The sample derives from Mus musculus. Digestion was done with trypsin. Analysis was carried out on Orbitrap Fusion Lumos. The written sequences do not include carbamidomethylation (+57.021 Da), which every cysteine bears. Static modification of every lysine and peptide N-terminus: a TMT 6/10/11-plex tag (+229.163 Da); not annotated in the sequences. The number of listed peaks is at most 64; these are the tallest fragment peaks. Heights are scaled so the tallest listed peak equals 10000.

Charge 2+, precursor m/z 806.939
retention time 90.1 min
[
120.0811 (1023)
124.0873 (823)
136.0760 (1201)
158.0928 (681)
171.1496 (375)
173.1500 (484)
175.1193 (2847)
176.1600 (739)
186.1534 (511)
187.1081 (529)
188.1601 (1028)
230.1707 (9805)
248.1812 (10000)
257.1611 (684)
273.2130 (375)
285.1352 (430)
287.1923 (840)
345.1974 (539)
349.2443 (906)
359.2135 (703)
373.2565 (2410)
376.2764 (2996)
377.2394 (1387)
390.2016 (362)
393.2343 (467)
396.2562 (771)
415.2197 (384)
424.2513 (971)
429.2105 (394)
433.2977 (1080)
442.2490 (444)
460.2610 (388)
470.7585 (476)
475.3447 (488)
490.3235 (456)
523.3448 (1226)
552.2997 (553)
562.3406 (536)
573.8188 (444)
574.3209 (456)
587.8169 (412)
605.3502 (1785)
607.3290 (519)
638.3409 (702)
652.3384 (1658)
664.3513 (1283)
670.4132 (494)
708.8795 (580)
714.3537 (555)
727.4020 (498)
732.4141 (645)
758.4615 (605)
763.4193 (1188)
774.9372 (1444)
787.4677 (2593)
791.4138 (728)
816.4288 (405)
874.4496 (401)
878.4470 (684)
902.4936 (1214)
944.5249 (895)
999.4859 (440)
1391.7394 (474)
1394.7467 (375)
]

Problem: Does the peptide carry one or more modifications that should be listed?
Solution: Yes. Reportable: oxidation on M6.

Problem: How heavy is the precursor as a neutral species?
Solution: 1611.863 Da. Working: subtract the proton mass 1.00728 from the m/z, then multiply by 2.

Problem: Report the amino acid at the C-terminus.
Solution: Lysine [K].

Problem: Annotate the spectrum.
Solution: {"120.08": "imm. F", "230.17": "tag ion", "349.24": "a1", "376.28": "y1", "377.24": "b1", "433.30": "y2", "490.32": "b2", "562.34": "y3", "605.35": "b3", "758.46": "y5-CH4SO", "763.42": "a5", "774.94": "precursor-CH4SO++", "791.41": "b5", "874.45": "b6-CH4SO", "944.52": "y7-CH4SO"}

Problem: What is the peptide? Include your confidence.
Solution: FIDGEM(ox)LEGK
How sure: 99%
Alternatives: none close